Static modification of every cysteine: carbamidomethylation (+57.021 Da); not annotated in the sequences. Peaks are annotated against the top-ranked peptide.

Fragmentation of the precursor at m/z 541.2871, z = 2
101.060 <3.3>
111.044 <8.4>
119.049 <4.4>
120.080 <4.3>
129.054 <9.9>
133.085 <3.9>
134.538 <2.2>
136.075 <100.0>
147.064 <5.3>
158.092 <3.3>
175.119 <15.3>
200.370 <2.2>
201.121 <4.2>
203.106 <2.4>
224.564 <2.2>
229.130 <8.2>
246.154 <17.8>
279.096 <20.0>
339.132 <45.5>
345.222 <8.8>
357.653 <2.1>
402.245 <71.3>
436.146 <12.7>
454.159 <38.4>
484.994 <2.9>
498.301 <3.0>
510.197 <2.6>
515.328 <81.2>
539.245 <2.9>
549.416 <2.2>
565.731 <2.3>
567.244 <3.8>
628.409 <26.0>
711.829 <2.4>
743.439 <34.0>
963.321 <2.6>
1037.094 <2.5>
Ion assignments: imm. F 120.080; imm. Y 136.075; y1-NH3 158.092; y1 175.119; y2-NH3 229.130; y2 246.154; int YD 279.096; b2 339.132; y3 345.222; y4 402.245; b3-H2O 436.146; b3 454.159; y5-NH3 498.301; y5 515.328; a4 539.245; b4 567.244; y6 628.409; y7 743.439
Suggested sequence: (fo)-FYDILGVAR (0.90)
Mods: formylation on the N-terminus | Calculated mass: 1080.5604 Da | Matched intensity: 88% | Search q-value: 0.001 | Species: Dictyostelium discoideum

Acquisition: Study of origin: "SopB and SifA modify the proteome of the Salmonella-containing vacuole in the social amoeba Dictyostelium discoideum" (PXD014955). Organisms in this study: Dictyostelium discoideum and Salmonella enterica subsp. enterica serovar Typhimurium str. 14028S. Sample details: fraction: gel slice 6. The enzyme used for digestion was trypsin. Spectra were acquired by HCD fragmentation; the instrument was Q Exactive.